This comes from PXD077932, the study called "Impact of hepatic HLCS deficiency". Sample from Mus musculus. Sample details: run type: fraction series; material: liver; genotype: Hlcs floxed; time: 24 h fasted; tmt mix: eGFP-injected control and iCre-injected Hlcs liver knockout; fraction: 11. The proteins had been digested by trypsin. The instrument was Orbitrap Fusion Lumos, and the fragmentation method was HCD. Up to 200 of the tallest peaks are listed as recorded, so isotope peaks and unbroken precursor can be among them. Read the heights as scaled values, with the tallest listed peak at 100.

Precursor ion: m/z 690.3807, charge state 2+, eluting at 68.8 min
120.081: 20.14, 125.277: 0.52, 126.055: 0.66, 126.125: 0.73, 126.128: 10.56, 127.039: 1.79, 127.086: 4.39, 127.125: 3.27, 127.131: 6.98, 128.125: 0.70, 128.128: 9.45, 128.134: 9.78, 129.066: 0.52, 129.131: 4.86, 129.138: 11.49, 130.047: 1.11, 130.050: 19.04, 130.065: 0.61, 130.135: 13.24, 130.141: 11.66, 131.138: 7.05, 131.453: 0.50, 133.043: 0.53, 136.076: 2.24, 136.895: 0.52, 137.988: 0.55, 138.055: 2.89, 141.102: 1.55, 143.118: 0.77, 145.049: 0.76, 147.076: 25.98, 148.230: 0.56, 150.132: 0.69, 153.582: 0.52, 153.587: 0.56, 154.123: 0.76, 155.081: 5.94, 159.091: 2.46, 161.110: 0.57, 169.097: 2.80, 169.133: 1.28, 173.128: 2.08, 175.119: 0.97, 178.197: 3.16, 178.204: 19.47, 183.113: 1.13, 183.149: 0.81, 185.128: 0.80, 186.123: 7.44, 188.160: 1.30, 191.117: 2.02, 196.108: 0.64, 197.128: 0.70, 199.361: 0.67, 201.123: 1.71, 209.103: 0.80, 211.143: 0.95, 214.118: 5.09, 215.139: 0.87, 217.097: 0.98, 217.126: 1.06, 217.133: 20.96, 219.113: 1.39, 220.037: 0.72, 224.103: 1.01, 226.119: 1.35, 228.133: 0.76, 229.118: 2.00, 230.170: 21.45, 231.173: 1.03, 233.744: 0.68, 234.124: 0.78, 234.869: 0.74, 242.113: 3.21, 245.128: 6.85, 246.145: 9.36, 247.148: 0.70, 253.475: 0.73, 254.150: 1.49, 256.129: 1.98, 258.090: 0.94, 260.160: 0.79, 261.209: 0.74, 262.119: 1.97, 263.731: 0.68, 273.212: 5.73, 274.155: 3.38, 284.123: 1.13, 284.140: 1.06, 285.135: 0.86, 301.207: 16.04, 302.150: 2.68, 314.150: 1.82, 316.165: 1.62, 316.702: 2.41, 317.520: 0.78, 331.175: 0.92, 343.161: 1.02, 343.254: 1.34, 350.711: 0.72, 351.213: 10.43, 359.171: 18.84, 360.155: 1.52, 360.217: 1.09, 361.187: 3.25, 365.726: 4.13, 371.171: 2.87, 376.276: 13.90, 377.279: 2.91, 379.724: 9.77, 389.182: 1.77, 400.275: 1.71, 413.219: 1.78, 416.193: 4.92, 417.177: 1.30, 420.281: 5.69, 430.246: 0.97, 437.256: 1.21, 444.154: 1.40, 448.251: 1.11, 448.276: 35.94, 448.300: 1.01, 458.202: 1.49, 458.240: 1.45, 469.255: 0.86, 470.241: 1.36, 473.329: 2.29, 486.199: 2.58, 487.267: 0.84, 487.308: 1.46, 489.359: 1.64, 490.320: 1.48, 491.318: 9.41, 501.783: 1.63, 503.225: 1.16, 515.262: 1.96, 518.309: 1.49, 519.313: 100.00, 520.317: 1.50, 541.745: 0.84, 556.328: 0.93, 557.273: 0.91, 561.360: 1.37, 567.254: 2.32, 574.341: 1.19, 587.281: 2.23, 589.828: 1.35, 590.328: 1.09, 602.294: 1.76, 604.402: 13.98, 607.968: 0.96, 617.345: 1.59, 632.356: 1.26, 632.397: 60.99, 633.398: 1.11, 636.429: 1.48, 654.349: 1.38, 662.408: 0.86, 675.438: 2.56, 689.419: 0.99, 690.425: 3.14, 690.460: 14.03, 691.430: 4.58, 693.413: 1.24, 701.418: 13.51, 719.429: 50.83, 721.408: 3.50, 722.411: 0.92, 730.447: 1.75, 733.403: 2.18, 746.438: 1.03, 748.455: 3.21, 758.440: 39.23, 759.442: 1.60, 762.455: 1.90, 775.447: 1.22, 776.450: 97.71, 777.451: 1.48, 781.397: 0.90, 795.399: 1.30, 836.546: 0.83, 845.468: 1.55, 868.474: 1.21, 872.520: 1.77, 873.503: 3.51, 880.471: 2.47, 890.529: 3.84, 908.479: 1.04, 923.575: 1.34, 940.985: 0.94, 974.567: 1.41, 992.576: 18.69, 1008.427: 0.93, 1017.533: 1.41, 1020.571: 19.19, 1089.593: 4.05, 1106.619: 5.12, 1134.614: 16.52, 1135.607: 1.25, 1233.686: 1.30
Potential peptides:
1. [TMT6plex]-AFAISGPFNVQ: confident
PTMs: a TMT 6/10/11-plex tag on the N-terminus | Formula: C62[13C]4H99N14[15N]O17 | Calculated monoisotopic mass: 1378.7448 Da | Error: +1.5 ppm | Intensity explained: 76% | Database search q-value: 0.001 | Taxon: Mus musculus | Precursor neutral mass: 1378.747 Da
Fragment matches:
y1+	147.076
y2+	246.145
b1+	301.207
b2+	448.276
b3+	519.313
b4+	632.397
b5+	719.429
b6+	776.450
b7+	873.503
b8+	1020.571
b9+	1134.614
b10+	1233.686
y1-H2O+	129.066
y2-H2O+	228.133
y2-NH3+	229.118
y3-NH3+	343.161
y5-NH3+	587.281
b5-H2O+	701.418
b6-H2O+	758.440
a1+	273.212
a2+	420.281
a3+	491.318
a4+	604.402
a5+	691.430
a6+	748.455
a8+	992.576
a9+	1106.619
internal GP-CO	127.086
internal GP	155.081
internal IS-CO	173.128
internal IS-H2O	183.113
internal AI	185.128
internal NV-CO	186.123
internal FA-CO	191.117
internal IS	201.123
internal NV	214.118
internal PF-CO	217.133
internal FA	219.113
internal SGP-H2O	224.103
internal FN-CO	234.124
internal SGP	242.113
internal PF	245.128
internal FN	262.119
internal GPF	302.150
internal PFN	359.171
internal FNV	361.187
internal SGPF	389.182
internal GPFN	416.193
internal PFNV	458.240
imm(F)	120.081
intact tag	230.170
reporter	126.125
reporter	126.128
reporter	127.125
reporter	127.131
reporter	128.125
reporter	128.128
reporter	128.134
reporter	129.131
reporter	129.138
reporter	130.135
reporter	130.141
reporter	131.138
intact tag 13C	231.173
y2+ 13C	247.148
b3+ 13C	520.317
b4+ 13C	633.398
b6-H2O+ 13C	759.442
b6+ 13C	777.451
b9+ 13C	1135.607